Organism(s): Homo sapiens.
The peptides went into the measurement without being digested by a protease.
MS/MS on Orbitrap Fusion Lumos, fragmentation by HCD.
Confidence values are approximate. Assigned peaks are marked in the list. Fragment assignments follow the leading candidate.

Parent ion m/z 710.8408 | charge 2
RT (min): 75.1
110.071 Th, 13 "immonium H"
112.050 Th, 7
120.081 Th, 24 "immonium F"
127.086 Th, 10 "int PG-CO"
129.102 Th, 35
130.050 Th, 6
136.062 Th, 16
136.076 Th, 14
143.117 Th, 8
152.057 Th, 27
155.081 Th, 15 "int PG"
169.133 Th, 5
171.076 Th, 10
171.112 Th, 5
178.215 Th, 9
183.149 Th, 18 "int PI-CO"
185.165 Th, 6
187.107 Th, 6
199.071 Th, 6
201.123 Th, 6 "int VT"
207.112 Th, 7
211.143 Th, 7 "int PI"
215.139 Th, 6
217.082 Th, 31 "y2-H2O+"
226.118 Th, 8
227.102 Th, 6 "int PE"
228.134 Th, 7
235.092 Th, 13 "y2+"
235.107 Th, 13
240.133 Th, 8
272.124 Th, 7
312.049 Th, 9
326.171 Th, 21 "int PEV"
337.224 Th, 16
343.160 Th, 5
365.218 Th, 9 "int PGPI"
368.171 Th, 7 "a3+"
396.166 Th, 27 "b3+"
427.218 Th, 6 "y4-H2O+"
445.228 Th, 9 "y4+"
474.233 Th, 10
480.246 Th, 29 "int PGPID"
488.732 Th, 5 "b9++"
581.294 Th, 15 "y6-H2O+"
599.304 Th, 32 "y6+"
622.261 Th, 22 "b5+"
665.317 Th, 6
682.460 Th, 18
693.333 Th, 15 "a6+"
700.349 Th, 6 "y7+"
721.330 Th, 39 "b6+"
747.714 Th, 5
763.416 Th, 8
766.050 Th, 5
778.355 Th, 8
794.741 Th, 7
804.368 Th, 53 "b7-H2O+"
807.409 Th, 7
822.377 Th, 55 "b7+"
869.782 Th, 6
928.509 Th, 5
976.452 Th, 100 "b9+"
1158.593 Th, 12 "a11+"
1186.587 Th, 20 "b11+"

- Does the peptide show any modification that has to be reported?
  Yes. Reportable: cyclisation to pyroglutamate on the N-terminus.

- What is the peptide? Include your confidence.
  1. [Gln->pyro-Glu]-QFHPEVTPGPIDT (confidence 0.99)

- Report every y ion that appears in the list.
  y2, y4, y6 and y7.